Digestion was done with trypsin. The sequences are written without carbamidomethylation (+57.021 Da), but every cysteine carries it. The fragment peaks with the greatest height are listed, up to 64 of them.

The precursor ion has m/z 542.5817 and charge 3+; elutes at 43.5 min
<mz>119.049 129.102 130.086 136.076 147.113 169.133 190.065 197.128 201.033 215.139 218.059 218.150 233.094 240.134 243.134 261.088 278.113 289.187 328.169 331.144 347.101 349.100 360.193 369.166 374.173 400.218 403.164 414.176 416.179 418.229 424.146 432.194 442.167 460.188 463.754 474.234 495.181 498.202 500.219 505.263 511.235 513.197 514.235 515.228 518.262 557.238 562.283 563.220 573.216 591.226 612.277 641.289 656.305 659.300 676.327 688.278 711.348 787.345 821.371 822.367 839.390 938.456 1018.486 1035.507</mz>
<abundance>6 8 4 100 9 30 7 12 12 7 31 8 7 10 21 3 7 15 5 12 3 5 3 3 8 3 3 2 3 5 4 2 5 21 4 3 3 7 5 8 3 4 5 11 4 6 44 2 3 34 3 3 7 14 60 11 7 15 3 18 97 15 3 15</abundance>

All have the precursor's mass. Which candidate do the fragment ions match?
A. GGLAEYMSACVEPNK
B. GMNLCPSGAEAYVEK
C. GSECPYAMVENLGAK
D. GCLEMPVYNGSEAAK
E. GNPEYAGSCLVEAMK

Which one? D, GCLEMPVYNGSEAAK. Match counts for b and y ions: 1 for A, 1 for B, 2 for C, 17 for D and 1 for E.

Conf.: 0.99
Assigned peaks: [(129.102, "y1-H2O"), (130.086, "y1-NH3"), (136.076, "imm(Y)"), (147.113, "y1"), (169.133, "internal PV-CO"), (190.065, "a2"), (197.128, "internal PV"), (215.139, "internal LE-CO"), (218.059, "b2"), (218.150, "y2"), (243.134, "internal LE"), (278.113, "internal YN"), (289.187, "y3"), (328.169, "internal MPV"), (331.144, "b3"), (360.193, "internal PVY"), (374.173, "internal LEM"), (400.218, "y4-H2O"), (403.164, "internal CLE"), (418.229, "y4"), (432.194, "a4"), (460.188, "b4"), (474.234, "internal PVYN"), (505.263, "y5"), (518.262, "y10^2"), (562.283, "y6"), (573.216, "b5-H2O"), (591.226, "b5"), (659.300, "y7-NH3"), (676.327, "y7"), (688.278, "b6"), (787.345, "b7"), (821.371, "y8-H2O"), (822.367, "y8-NH3"), (839.390, "y8"), (938.456, "y9"), (1018.486, "y10-NH3"), (1035.507, "y10")]